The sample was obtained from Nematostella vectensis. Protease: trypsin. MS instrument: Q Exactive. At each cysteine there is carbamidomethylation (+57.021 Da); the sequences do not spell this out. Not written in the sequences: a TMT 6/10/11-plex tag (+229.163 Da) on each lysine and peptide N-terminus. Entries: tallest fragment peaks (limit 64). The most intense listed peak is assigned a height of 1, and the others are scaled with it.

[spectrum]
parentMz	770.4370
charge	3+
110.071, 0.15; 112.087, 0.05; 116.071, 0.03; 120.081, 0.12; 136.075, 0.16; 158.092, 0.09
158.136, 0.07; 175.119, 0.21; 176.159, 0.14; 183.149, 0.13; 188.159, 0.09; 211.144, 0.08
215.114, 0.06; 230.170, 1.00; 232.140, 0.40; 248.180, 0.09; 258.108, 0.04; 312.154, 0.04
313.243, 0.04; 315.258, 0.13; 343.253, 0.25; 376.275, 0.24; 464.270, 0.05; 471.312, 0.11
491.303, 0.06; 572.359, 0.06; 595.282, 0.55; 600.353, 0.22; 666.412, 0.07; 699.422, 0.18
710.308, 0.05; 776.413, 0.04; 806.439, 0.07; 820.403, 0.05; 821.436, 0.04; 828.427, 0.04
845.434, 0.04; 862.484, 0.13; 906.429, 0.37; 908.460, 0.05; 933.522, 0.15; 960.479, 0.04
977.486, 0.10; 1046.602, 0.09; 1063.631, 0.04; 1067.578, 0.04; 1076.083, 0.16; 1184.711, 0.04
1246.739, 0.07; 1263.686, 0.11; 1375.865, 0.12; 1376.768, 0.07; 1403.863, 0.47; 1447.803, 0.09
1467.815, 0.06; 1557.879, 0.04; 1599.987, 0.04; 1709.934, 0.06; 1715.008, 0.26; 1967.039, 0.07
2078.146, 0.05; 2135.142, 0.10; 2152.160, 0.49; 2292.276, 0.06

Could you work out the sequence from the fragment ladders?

The precursor m/z of 770.4370 at charge 3+ translates to a neutral mass of 2308.289 Da.

y fragments, read from the C-terminus, starting with one water and one proton (19.018):
y1 175.119: +156.101 = R
y2 232.140: +57.021 = G
y 595.282: +363.142 = a gap, not read here
y 710.308: +115.026 = D
y 906.429: +196.121 = tentatively P + V, order unknown
y 1263.686: +357.257 = K(+229.16)
y 1376.768: +113.082 = L/I
y 1447.803: +71.035 = A
y 1709.934: +262.131 = tentatively V + Y, order unknown
y 1967.039: +257.105 = tentatively A + W, or E + Q, order unknown
Subtract the last y ion from the whole peptide (MH+): 342.26 = L/I with the terminal +229.16

b-ion ladder, read starting at the N-terminus, from a single proton (1.007):
b1 343.253: +342.246 = L/I with the terminal +229.16
b2 471.312: +128.059 = Q
b3 600.353: +129.041 = E
b4 699.422: +99.069 = V
b5 862.484: +163.062 = Y
b6 933.522: +71.038 = A
b7 1046.602: +113.080 = L/I
b8 1403.863: +357.261 = K(+229.16)
b10 1599.987: +196.124 = tentatively P + V, order unknown
b11 1715.008: +115.021 = D
b 2078.146: +363.138 = a gap, not read here
MH+ minus water minus the last b ion: 213.14 = tentatively G + R, order unknown

Sequence with mass gaps: LQEVYALK[gap 196.124]D[gap 363.138]GR. Any L could be I.

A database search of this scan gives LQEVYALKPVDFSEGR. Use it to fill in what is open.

- PV: calculated 196.121, observed 196.124
- FSE: calculated 363.143, observed 363.138
Whole peptide: calculated 2308.283 Da, measured 2308.289.

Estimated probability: 0.99
Labelled peaks: 112.087 (immonium R-NH3), 120.081 (immonium F), 136.075 (immonium Y), 158.092 (y1-NH3), 175.119 (y1), 215.114 (y2-NH3), 230.170 (whole tag), 232.140 (y2), 258.108 (internal QE), 312.154 (internal PVD), 315.258 (a1), 343.253 (b1), 471.312 (b2), 572.359 (a3), 595.282 (y5), 600.353 (b3), 699.422 (b4), 710.308 (y6), 862.484 (b5), 906.429 (y8), 933.522 (b6), 1046.602 (b7), 1263.686 (y9), 1375.865 (a8), 1376.768 (y10), 1403.863 (b8), 1447.803 (y11), 1599.987 (b10), 1709.934 (y13), 1715.008 (b11), 1967.039 (y15), 2078.146 (b14)